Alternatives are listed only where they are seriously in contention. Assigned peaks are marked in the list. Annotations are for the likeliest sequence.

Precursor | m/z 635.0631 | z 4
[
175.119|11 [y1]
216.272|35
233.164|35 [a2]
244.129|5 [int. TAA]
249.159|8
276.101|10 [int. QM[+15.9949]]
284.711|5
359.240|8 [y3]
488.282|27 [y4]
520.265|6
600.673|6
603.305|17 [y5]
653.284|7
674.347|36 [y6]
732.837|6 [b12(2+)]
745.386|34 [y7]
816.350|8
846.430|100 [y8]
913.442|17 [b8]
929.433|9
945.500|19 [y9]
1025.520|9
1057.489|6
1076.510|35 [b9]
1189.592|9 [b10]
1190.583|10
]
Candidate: FLASHELDYIQM[+15.9949]QVTAADEALR (99%)
Modifications: oxidation on M12; Calculated mass: 2536.2268 Da; Explained intensity: 77%; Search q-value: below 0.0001; Protein: Glucose-6-phosphate isomerase (pgi, Q9X670); Protein positions: 15-36; Protein's organism: Streptococcus mutans; Observed mass: 2536.223 Da

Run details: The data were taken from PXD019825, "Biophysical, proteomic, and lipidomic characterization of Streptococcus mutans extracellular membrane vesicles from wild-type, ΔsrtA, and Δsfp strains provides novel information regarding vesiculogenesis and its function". The sample derives from Streptococcus mutans serotype C. Recorded for this sample: material: cytoplasmic membrane; medium: Terleckyj defined medium; genotype: srtA deletion. Digest: trypsin. Tandem mass spectra were obtained on Q Exactive HF.